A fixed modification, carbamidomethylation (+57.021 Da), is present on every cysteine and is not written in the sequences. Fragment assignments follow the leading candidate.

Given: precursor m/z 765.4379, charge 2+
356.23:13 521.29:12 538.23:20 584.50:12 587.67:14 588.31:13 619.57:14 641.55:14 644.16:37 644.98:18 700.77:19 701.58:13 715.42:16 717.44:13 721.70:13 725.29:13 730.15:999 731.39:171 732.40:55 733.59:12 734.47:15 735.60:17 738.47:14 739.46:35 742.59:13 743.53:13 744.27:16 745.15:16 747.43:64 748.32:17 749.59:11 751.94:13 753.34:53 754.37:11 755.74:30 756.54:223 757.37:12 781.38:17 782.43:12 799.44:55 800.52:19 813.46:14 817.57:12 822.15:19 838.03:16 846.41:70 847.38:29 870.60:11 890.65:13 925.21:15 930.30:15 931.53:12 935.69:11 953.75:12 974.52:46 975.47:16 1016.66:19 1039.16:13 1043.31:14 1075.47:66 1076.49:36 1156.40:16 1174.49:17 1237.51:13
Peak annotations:
731.39,y6+
732.40,y6+ M+1
756.54,parent-H2O++
799.44,b7+
800.52,b7+ M+1
846.41,y7+
847.38,y7+ M+1
974.52,y8+
975.47,y8+ M+1
1075.47,y9+
1076.49,y9+ M+1
Best candidate: EILVTKDPVFVNR (prob. 99%)
Modified residues: none; Formula: C70H116N18O20; Monoisotopic mass: 1528.8613 Da; Precursor mass error: -0.1 ppm; Intensity explained: 29%; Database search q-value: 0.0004; Stretches of unproven order: E1-V4, P8-R13

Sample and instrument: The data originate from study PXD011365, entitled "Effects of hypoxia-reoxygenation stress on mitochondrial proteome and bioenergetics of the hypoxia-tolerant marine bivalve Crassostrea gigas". Sample origin: Magallana gigas. Sample details: material: gill mitochondria; extract: phosphoprotein-enriched mitochondrial proteins. Peptides were generated by digestion with trypsin. MS2 resolution: low (0.5 m/z tolerance).